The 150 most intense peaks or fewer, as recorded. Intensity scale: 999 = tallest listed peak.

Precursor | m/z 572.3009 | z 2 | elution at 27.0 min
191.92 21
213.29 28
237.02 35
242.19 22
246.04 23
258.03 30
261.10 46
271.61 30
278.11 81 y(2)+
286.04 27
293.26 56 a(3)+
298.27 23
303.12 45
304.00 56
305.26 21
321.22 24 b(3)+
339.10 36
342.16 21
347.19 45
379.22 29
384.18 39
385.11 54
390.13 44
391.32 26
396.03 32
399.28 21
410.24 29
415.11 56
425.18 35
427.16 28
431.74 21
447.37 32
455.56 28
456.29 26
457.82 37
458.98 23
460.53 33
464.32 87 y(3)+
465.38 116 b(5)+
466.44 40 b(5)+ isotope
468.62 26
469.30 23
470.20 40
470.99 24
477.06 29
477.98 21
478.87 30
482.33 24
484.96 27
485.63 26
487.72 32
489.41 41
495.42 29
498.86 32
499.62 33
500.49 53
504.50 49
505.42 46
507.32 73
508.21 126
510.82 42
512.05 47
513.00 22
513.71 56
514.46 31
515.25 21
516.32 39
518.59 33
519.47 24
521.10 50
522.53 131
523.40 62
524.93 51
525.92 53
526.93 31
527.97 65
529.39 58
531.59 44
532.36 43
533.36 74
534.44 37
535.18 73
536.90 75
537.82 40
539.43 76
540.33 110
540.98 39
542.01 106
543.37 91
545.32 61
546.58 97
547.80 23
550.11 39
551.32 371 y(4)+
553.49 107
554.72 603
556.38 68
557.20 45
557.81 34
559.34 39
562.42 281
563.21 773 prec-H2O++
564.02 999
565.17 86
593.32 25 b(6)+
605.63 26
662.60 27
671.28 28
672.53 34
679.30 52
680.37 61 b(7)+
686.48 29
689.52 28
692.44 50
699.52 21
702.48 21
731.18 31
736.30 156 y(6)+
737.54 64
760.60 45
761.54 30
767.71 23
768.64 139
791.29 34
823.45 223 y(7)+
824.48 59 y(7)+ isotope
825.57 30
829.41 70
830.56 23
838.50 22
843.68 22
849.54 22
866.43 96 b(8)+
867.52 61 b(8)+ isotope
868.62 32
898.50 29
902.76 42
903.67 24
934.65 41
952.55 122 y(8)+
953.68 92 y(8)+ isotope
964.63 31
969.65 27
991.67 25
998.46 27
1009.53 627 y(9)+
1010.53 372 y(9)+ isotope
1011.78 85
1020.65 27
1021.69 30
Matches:
1. K[Label:13C(6)]GESGQSWPR[Label:13C(6)] [0.99]
Mods: a heavy SILAC label on K1 and a heavy SILAC label on R10; Monoisotopic mass: 1142.5871 Da; Error: +0.1 ppm; Backbone bonds with an ion: 8 of 9; From protein: Prostaglandin E synthase 3 (PTGES3, Q15185); Position in protein: 79-88; Species: Homo sapiens; Stretches of unproven order: P9-R10

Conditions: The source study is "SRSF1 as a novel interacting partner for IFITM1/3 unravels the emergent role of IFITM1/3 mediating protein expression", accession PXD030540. The biological source of the sample is Homo sapiens. Sample details: strain: SiHa; material: cell lysate streptavidin pull-down eluate; time: 24 h after transfection; extract: streptavidin affinity purification; silac mix: SBP-IFITM1 pull-down vs SBP-empty vector pull-down. The protease used was trypsin. Spectra were recorded on LTQ Orbitrap Elite using CID fragmentation. MS2 resolution: low (0.5 m/z tolerance).